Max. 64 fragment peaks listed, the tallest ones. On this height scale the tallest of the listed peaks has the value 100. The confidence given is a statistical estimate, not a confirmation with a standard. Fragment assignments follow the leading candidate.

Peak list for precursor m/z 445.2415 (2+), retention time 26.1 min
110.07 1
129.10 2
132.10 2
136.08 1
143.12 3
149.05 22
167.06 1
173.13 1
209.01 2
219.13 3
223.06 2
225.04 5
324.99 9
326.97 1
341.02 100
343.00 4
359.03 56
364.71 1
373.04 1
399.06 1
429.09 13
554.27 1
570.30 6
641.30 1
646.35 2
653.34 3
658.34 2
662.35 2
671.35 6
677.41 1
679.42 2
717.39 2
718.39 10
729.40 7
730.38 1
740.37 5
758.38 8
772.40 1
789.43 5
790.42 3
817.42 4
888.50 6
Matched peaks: 758.38 is b7 | 570.30 is b5 | 671.35 is b6 | 740.37 is b7-H2O | 219.13 is y2 | 653.34 is b6-H2O | 132.10 is y1 | 662.35 is y6 | 730.38 is a7 | 772.40 is y7-H2O
Best match: VQRADTSL [good]
Modifications: none
Calculated mass: 888.4665 Da
Intensity explained: 12%
Bonds covered: 4 of 7
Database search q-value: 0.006
Protein: AN1-type zinc finger protein 5 (ZFAND5, O76080)
Position in protein: 66-73
Taxon: Homo sapiens
Observed mass: 888.468 Da
Order taken from the database: V1-Q2, R3-D5

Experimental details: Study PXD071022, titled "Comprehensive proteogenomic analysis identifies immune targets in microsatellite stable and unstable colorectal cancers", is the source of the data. The sample comes from Homo sapiens. There was no protease digestion in this experiment. Data acquired on Orbitrap Ascend.